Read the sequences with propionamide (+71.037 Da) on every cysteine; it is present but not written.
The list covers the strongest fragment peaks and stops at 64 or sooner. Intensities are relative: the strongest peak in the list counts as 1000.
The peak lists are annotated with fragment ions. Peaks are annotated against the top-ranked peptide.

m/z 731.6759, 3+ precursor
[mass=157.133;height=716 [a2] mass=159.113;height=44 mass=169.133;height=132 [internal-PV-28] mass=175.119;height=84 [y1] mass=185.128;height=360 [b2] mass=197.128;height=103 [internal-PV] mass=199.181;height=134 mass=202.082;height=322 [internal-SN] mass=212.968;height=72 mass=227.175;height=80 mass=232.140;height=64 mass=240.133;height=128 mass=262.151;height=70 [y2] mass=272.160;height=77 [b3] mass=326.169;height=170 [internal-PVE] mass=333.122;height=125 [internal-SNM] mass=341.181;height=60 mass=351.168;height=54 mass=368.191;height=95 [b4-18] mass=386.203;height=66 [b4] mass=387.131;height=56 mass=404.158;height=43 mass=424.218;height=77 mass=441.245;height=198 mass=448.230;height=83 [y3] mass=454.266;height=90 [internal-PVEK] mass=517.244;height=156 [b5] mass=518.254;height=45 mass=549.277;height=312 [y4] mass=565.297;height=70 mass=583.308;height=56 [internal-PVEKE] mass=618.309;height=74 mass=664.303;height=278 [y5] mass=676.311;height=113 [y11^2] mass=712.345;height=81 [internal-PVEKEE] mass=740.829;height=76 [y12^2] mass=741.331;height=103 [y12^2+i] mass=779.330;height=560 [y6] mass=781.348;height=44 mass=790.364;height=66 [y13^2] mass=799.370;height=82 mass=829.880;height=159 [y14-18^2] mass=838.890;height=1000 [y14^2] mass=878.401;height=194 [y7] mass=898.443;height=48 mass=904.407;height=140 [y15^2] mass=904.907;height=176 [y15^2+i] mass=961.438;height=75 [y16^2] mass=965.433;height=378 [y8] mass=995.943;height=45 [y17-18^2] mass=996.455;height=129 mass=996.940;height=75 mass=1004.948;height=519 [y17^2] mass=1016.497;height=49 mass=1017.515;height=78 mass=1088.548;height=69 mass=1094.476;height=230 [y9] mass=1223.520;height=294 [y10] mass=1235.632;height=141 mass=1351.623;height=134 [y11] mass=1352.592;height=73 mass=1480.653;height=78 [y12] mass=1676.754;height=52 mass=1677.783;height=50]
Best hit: ALSNMPVEKEESVDDTWSR
ID confidence: 99%
Monoisotopic mass: 2192.0056 Da; Mass error: +0.1 ppm; Explained intensity: 79%; Bond coverage: 17 of 18; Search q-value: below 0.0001; Protein match: Aminopeptidase (ENPEP, F1MEM5); Protein positions: 257-275; Organism: Bos taurus; Observed mass: 2192.006 Da; Residues the ladder does not order: A1-L2

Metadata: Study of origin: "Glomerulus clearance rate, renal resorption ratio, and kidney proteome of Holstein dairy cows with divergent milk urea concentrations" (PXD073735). This one is from Bos taurus. The protease here was trypsin. Mass spectrometer used: Q Exactive HF.